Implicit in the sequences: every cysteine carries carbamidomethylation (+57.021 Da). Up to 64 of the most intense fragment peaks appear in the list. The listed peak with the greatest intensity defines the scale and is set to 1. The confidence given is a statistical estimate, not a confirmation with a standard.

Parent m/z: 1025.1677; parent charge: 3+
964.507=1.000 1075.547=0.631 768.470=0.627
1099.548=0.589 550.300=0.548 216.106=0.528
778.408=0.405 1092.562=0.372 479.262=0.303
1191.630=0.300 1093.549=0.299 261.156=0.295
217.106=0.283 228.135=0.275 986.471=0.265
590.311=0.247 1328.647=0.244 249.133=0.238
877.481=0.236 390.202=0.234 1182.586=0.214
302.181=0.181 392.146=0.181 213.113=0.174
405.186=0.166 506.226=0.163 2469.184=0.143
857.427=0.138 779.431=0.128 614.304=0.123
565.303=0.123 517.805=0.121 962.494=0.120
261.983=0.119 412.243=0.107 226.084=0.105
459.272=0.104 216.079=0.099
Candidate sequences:
* VGTDILEEEITQFEDYVQSVDIAAFNK (prob. 0.90)
PTMs: none
Explained intensity: 59%
Backbone bonds with an ion: 12 of 26
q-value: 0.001
Source protein: Eukaryotic translation elongation factor 1 delta a (Guanine nucleotide exchange protein) isoform X1 (eef1da, A0A8M6Z1P2)
Measured neutral mass: 3072.481 Da
Peak assignments: 228.135 int. VQ; 261.156 y2; 392.146 int. FED; 479.262 y4; 506.226 int. TQFE; 550.300 y5; 778.408 y7; 857.427 b8; 877.481 y8; 964.507 y9; 986.471 b9; 1075.547 y10-NH3; 1092.562 y10; 1099.548 b10; 1182.586 b11-H2O; 1191.630 y11; 1328.647 b12

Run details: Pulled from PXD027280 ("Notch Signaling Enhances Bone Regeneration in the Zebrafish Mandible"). Species: Danio rerio. Experimental condition: material: regenerating mandible tissue. Digestion was done with trypsin. The instrument used was Q Exactive HF. Processing: isotope clusters collapsed and converted to charge 1; other peaks left as measured.